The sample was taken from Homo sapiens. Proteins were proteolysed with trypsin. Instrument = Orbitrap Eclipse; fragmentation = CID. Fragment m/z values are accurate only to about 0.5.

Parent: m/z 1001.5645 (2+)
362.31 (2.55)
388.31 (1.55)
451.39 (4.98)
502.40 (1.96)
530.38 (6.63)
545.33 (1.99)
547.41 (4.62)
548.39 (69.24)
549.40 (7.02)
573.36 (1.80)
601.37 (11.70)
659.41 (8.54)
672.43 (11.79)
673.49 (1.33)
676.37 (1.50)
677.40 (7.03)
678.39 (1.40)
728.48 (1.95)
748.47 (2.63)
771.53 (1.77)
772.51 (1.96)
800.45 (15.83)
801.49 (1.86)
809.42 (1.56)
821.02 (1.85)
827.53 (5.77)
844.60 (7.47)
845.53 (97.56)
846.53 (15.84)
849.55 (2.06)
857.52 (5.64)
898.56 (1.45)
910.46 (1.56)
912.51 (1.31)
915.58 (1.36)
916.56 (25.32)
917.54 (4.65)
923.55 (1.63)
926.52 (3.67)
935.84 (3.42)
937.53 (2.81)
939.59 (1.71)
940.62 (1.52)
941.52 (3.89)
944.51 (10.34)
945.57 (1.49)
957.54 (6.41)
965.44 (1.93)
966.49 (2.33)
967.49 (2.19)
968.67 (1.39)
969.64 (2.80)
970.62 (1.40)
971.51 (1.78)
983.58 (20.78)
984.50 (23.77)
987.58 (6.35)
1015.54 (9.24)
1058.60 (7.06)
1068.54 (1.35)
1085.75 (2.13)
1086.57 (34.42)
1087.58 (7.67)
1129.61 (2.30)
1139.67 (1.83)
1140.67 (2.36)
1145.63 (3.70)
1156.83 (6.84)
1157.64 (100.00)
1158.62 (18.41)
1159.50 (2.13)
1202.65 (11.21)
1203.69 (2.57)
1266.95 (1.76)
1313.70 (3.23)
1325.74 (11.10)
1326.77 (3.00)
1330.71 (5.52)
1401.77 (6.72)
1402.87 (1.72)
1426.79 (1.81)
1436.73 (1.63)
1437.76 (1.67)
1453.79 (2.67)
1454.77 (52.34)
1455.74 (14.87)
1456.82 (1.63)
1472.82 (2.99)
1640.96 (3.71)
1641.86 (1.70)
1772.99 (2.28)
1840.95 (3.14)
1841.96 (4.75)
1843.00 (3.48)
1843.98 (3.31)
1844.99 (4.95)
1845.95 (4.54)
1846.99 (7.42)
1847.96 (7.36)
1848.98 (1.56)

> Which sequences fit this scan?
[TMTpro]-GPAAAQGSAAAPAEPK[TMTpro] (0.99)

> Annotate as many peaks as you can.
y1 = 451.39, y2 = 548.39, y3 = 677.40, y4 = 748.47, y5 = 845.53, y6 = 916.56, y7 = 987.58, y9 = 1145.63, y10 = 1202.65, y11 = 1330.71, y12 = 1401.77, y13 = 1472.82, y15 = 1640.96, b1 = 362.31, b4 = 601.37, b5 = 672.43, b6 = 800.45, b7 = 857.52, b8 = 944.51, b9 = 1015.54, b10 = 1086.57, b11 = 1157.64, b13 = 1325.74, b14 = 1454.77, y3-H2O = 659.41, y5-H2O = 827.53, y7-H2O = 969.64, y11-NH3 = 1313.70, b8-H2O = 926.52, b11-H2O = 1139.67, b11-NH3 = 1140.67, a11 = 1129.61, y2 iso1 = 549.40, b5 iso1 = 673.49, y3 iso1 = 678.39, b6 iso1 = 801.49, y5 iso1 = 846.53, y6 iso1 = 917.54, b8 iso1 = 945.57, b10 iso1 = 1087.58, b11 iso1 = 1158.62, y10 iso1 = 1203.69, b13 iso1 = 1326.77, y12 iso1 = 1402.87, y15 iso1 = 1641.86

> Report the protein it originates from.
Ubiquilin-2 (UBQLN2, Q9UHD9), residues 16 to 31.